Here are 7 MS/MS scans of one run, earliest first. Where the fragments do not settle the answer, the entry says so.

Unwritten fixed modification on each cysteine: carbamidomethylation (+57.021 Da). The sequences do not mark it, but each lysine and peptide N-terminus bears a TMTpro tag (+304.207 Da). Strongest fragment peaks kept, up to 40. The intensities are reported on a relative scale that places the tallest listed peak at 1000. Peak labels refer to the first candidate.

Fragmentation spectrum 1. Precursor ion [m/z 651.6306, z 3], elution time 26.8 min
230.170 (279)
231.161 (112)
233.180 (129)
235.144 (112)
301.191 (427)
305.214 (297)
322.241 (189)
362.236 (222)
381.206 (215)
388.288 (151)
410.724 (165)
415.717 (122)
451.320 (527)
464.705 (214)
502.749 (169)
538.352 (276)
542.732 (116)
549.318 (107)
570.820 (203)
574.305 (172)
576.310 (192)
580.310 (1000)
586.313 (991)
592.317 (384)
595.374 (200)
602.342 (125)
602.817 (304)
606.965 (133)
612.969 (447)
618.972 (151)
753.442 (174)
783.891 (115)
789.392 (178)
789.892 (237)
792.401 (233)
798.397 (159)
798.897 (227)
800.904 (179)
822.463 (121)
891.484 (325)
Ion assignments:
* 231.161 = b(1)++
* 301.191 = b(3)-H3PO4++
* 305.214 = whole tag
* 381.206 = b(4)-H3PO4++
* 451.320 = y(1)+
* 464.705 = b(5)-H3PO4++
* 538.352 = y(2)+
* 595.374 = y(3)+
* 618.972 = parent-H3PO4+++
* 753.442 = y(5)+
* 822.463 = y(6)-H2O+
Candidate: RAS(ph)CS(ph)SSTGGSK (confidence 70%); or RAS(ph)CSSS(ph)TGGSK (confidence 20%); or RAS(ph)CSS(ph)STGGSK (confidence 10%)

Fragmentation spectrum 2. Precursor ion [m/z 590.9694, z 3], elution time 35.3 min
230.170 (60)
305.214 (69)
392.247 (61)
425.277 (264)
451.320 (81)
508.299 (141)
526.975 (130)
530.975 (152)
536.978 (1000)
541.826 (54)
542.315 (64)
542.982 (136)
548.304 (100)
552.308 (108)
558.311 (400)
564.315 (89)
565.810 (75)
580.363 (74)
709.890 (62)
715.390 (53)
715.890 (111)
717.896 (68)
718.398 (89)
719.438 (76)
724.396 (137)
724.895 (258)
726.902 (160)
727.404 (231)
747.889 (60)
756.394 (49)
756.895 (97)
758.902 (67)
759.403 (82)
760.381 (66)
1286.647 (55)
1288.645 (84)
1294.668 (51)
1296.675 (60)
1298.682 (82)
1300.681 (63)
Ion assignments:
* 305.214 = whole tag
* 392.247 = b(1)+
* 425.277 = y(4)++
* 451.320 = y(1)+
* 548.304 = b(3)-H3PO4+
* 558.311 = parent-H3PO4+++
* 580.363 = y(2)+
* 719.438 = y(3)-NH3+
Candidate: SSS(ph)M(ox)EIREK (confidence 50%); or SS(ph)SM(ox)EIREK (confidence 45%)

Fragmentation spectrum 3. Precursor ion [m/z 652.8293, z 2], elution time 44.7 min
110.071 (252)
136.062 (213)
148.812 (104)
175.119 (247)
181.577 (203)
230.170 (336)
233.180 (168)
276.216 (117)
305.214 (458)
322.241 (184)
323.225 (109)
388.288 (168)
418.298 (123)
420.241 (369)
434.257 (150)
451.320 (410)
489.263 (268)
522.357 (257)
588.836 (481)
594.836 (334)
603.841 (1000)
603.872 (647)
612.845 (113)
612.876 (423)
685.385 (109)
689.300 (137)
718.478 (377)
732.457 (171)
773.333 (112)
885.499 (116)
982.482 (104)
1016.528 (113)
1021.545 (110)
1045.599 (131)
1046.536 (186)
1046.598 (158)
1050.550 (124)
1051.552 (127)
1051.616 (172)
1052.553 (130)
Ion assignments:
* 175.119 = y(1)+
* 305.214 = whole tag
* 418.298 = b(1)+
* 603.841 = parent-H3PO4++
* 732.457 = b(4)+
Candidate: LSVQS(ph)SGSR (confidence 35%); or LSVQSS(ph)GSR (confidence 30%); or LSVQSSGS(ph)R (confidence 20%)

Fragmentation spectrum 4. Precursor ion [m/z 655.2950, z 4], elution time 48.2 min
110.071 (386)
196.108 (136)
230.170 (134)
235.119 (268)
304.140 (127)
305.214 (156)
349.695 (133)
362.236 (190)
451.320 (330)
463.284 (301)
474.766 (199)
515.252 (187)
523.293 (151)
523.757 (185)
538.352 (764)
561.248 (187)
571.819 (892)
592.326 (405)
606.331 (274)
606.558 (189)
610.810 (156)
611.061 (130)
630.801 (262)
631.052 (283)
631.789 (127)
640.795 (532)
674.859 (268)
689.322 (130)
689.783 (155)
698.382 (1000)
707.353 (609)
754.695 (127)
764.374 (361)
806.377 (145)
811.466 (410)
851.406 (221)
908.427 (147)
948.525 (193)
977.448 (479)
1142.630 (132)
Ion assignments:
* 110.071 = immonium H
* 235.119 = int PH
* 305.214 = whole tag
* 349.695 = y(3)++
* 362.236 = b(1)+
* 451.320 = y(1)+
* 463.284 = b(2)+
* 474.766 = y(5)++
* 515.252 = y(10)+++
* 523.293 = y(6)++
* 538.352 = y(2)+
* 571.819 = y(7)++
* 592.326 = b(3)+
* 606.331 = y(8)-H3PO4++
* 630.801 = parent-H3PO4++++
* 631.052 = parent-H3PO4++++ iso1
* 674.859 = y(9)-H3PO4++
* 689.783 = b(11)-H3PO4++
* 698.382 = y(3)+
* 707.353 = b(4)+
* 764.374 = b(5)+
* 811.466 = y(4)+
* 851.406 = b(6)+
* 908.427 = b(7)+
* 948.525 = y(5)+
* 977.448 = b(8)-H3PO4+
* 1142.630 = y(7)+
Candidate: GTEDGSGS(ph)PHS(ph)PPHLCSK (confidence 99%)

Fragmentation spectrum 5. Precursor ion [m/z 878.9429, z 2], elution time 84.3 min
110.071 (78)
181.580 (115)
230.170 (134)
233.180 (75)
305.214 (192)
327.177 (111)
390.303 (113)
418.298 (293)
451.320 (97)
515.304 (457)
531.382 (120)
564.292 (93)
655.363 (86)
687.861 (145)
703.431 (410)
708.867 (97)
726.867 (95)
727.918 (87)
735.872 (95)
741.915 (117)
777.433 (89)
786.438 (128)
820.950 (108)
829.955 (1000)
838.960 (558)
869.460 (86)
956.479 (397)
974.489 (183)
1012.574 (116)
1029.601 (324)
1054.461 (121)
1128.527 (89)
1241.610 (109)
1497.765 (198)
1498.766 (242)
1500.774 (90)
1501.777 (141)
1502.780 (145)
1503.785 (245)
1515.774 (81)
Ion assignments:
* 305.214 = whole tag
* 390.303 = a(1)+
* 418.298 = b(1)+
* 515.304 = b(7)-H3PO4++
* 531.382 = b(2)+
* 564.292 = b(7)++
* 703.431 = b(4)+
* 741.915 = b(11)-H3PO4++
* 777.433 = b(12)-H3PO4++
* 829.955 = parent-H3PO4++
* 956.479 = y(9)-H3PO4+
* 1029.601 = b(7)-H3PO4+
* 1054.461 = y(9)+
* 1128.527 = y(11)-H3PO4+
* 1241.610 = y(12)-H3PO4+
Candidate: LLGDSRT(ph)PINEAS (confidence 90%); or LLGDS(ph)RTPINEAS (confidence 5%)

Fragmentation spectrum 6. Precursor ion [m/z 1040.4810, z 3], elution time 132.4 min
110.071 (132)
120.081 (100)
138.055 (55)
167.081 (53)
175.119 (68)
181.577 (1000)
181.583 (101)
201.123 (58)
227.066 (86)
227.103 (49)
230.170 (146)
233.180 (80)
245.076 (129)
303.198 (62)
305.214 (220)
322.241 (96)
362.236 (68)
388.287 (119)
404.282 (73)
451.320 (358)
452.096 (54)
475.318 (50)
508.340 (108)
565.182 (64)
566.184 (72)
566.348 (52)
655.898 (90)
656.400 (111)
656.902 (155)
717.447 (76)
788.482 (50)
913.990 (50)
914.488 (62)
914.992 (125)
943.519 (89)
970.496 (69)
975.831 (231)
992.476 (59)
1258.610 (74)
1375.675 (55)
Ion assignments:
* 110.071 = immonium H
* 120.081 = immonium F
* 305.214 = whole tag
* 362.236 = b(1)+
* 451.320 = y(1)+
* 475.318 = b(2)+
* 566.348 = y(2)+
* 717.447 = b(4)+
* 788.482 = b(5)+
Candidate: GILEAAFS(ph)EELTHS(ph)TNCTQDK (confidence 20%); or GILEAAFS(ph)EELTHSTNCT(ph)QDK (confidence 10%); or GILEAAFSEELTHS(ph)TNCT(ph)QDK (confidence 10%); or GILEAAFS(ph)EELT(ph)HSTNCTQDK (confidence 10%)

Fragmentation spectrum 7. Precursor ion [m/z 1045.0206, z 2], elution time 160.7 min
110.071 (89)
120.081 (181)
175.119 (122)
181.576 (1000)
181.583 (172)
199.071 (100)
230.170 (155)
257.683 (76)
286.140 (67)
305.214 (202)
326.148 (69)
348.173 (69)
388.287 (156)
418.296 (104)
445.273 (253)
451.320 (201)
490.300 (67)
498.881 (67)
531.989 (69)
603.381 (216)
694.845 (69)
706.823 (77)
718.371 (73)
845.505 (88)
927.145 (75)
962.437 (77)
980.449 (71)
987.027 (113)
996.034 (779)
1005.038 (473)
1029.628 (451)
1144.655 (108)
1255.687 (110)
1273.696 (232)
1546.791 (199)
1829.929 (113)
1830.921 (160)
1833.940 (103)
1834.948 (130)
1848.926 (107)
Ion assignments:
* 175.119 = y(1)+
* 305.214 = whole tag
* 445.273 = b(2)-H3PO4+
* 490.300 = y(4)+
* 603.381 = y(5)+
* 718.371 = b(5)-H3PO4+
* 845.505 = y(7)+
* 962.437 = b(7)-H3PO4+
* 996.034 = parent-H3PO4++
* 1029.628 = y(9)+
* 1144.655 = y(10)+
* 1255.687 = y(11)-H2O+
* 1273.696 = y(11)+
* 1546.791 = y(14)+
Candidate: GT(ph)GTDEDALIEILTTR (confidence 98%)

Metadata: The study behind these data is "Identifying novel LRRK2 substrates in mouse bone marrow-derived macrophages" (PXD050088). The origin of the sample is Mus musculus. The study asks how the Parkinson's disease-linked LRRK2 G2019S variant, and a kinase-dead D1994A mutant, change LRRK2 substrate phosphorylation in mouse bone marrow-derived macrophages after lysosomal damage. Wild-type and mutant macrophages, untreated or treated with LLOMe, were compared by TMTpro 16-plex proteomics and phosphoproteomics with four replicates per condition. Conditions of this sample: material: bone marrow-derived macrophages. Protease: trypsin. For these measurements the instrument was Orbitrap Eclipse and fragmentation was done by HCD.